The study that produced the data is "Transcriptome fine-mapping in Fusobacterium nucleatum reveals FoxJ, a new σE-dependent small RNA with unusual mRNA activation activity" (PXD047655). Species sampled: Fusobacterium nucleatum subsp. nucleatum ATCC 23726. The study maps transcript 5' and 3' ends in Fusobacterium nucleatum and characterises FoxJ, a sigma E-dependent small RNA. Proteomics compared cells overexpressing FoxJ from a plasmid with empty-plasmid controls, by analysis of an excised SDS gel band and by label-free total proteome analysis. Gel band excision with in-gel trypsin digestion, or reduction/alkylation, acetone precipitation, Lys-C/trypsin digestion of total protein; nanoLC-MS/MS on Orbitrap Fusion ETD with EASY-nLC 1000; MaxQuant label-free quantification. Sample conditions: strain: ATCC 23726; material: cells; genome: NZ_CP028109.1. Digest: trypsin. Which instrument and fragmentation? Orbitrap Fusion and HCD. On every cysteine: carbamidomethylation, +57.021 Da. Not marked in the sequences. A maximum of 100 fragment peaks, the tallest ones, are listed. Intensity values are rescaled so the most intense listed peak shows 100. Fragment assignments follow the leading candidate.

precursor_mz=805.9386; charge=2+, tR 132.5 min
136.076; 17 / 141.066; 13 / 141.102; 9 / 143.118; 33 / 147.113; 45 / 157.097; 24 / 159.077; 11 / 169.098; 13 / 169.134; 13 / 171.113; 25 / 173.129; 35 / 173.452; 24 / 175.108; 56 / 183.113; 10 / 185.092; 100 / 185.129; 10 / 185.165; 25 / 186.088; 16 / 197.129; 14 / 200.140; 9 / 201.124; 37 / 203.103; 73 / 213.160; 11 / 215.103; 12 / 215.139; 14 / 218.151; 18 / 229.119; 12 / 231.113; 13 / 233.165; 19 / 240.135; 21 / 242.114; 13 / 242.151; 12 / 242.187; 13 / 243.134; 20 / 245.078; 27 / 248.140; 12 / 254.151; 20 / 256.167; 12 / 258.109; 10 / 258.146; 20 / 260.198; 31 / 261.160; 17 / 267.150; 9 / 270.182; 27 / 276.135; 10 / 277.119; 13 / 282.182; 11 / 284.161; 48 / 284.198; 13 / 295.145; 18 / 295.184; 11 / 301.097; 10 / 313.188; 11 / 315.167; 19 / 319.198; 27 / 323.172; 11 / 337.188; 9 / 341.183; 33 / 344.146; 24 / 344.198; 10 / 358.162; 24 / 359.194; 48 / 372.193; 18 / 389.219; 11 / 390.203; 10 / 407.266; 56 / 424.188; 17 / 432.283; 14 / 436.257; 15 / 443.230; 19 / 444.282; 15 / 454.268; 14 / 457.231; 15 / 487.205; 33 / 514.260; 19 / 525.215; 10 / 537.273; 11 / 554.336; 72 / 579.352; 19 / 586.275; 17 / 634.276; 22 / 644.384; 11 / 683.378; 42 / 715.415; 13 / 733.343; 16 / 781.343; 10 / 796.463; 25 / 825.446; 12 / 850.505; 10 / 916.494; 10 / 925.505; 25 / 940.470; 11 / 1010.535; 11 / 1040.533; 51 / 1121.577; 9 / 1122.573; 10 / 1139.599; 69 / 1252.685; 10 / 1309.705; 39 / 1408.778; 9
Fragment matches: 147.11 y1 +K, 260.20 y2 +L, 407.27 y3 +F, 554.34 y4 +F, 683.38 y5 +E, 796.46 y6 +I, 925.51 y7 +E, 1040.53 y8 +D, 1139.60 y9 +V, 1252.69 y10 +I, 1309.71 y11 +G, 1408.78 y12 +V, 203.10 b2 +TT, 359.19 b4 +VG, 242.19 y2-H2O, 1122.57 y9-NH3, 185.09 b2-H2O, 284.16 b3-H2O, 341.18 b4-H2O, 454.27 b5-H2O, 175.11 a2, 143.12 internal-GI-CO, 157.10 internal-VG, 171.11 internal-GI, 173.13 internal-TV-CO, 183.11 internal-TV-H2O, 185.17 internal-IV-CO, 201.12 internal-TV, 213.16 internal-IV, 215.10 internal-VD, 215.14 internal-EI-CO, 233.17 internal-FL-CO, 240.14 internal-TVG-H2O, 243.13 internal-EI, 245.08 internal-DE, 258.15 internal-TVG, 261.16 internal-FL, 267.15 internal-FF-CO, 270.18 internal-VGI, 277.12 internal-EF, 295.15 internal-FF, 344.15 internal-VDE, 358.16 internal-DEI, 372.19 internal-IEF-H2O, 390.20 internal-IEF, 424.19 internal-EFF, 457.23 internal-IVDE, 487.21 internal-DEIE, 537.27 internal-IEFF
Interpretation: TTVGIVDEIEFFLK
Estimated confidence: secure
Calculated monoisotopic mass: 1609.8603 Da
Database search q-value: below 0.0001
Protein: Flavodoxin (HMPREF0397_0602, D5RBL7)
Position in protein: 22-35
Residues whose order the peaks leave open: none